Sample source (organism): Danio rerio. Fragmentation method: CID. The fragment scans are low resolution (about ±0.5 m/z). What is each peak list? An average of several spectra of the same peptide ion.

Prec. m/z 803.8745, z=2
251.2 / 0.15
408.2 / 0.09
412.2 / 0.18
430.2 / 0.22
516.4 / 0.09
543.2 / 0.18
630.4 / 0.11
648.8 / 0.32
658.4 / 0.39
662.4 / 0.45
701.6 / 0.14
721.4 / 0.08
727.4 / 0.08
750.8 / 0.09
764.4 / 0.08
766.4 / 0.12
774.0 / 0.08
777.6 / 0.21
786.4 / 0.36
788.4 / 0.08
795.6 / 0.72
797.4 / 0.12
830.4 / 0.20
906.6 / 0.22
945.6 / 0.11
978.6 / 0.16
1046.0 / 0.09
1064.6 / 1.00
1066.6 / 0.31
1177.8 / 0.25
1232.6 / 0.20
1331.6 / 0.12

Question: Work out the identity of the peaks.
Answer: 412.2 b3-18, 430.2 b3, 543.2 b4, 630.4 b5, 662.4 y6, 701.6 b6, 777.6 y7, 830.4 b7, 906.6 y8, 945.6 b8, 1064.6 y10, 1177.8 y11, 1232.6 b11, 1331.6 b12

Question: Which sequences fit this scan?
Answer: YEHLSAEDMGVVEK (prob. 99%)

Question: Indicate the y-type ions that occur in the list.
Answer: y6, y7, y8, y10 and y11.

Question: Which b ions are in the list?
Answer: b3, b4, b5, b6, b7, b8, b11 and b12.

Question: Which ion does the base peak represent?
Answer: The peak at m/z 1064.6 belongs to y10, i.e. the last 10 residues (SAEDMGVVEK), charge 1+.